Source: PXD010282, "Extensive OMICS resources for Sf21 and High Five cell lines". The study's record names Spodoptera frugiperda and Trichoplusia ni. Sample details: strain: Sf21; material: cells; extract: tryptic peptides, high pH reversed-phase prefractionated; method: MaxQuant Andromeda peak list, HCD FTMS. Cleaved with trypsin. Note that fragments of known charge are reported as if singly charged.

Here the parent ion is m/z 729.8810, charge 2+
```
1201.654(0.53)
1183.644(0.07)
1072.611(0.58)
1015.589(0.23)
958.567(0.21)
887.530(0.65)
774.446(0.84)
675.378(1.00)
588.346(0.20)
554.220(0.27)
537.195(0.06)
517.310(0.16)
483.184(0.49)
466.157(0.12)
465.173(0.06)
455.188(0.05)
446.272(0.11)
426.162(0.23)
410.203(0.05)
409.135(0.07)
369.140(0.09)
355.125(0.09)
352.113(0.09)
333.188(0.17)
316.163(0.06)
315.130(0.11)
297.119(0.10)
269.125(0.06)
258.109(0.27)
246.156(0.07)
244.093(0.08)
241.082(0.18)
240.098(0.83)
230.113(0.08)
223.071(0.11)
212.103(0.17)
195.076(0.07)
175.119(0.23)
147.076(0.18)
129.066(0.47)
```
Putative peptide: EQEGGALVSAALSAR
Confidence: 0.99
Lower-ranked matches: n/a
Modifications: none | Formula: C60H103N19O23 | Calculated mass: 1457.7474 Da | Error: +0.0 ppm | Matched intensity: 88% | Cleavages seen: 13 of 14 | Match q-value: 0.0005 | Taxon: Spodoptera frugiperda | Neutral mass: 1457.747 Da
Labelled peaks: y1 (175.119) | y2 (246.156) | y3 (333.188) | y4 (446.272) | y5 (517.310) | y6 (588.346) | y7 (675.378) | y8 (774.446) | y9 (887.530) | y10 (958.567) | y11 (1015.589) | y12 (1072.611) | y13 (1201.654) | b2 (258.109) | y3-NH3 (316.163) | y13-H2O (1183.644) | b2-H2O (240.098) | b2-NH3 (241.082) | b3-H2O (369.140) | b4-H2O (426.162) | b5-H2O (483.184) | b6-H2O (554.220) | a2 (230.113) | GA internal (129.066) | EGG internal (244.093) | QEG-H2O internal (297.119) | QEG internal (315.130)